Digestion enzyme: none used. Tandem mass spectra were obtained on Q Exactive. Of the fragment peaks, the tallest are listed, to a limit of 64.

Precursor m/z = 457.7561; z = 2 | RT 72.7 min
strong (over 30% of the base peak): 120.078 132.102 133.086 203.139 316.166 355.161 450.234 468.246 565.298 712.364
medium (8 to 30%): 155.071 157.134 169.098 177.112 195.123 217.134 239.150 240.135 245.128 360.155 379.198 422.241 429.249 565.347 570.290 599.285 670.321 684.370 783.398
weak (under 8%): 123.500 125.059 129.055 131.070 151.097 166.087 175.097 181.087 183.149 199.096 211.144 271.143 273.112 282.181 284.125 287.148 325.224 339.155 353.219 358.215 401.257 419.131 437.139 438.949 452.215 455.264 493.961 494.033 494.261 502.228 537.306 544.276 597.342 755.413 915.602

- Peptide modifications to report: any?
  None.

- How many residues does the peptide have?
  The peptide has 9 residues.

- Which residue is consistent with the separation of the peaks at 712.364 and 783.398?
  Measured gap 71.034 versus residue mass 71.037: a match to alanine (A).

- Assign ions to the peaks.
  132.10,y1
203.14,y2
211.14,b2
282.18,b3
353.22,b4
468.25,b5
565.30,b6
712.36,b7
783.40,b8
429.25,y4-H2O
544.28,y5-H2O
450.23,b5-H2O
183.15,a2
325.22,a4
537.31,a6
684.37,a7
755.41,a8
169.10,internal PA
217.13,internal PF-CO
240.14,internal PAA
245.13,internal PF
284.13,internal ADP
316.17,internal PFA
355.16,internal PAAD
360.16,internal DPF
452.22,internal PAADP
599.29,internal PAADPF
120.08,Imm-F

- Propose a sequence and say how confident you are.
  * LPAADPFAL (probable)

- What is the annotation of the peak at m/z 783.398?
  The peak at m/z 783.398 comes from b8, that is, the first 8 residues (LPAADPFA), charge 1+.

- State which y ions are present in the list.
  y1 and y2.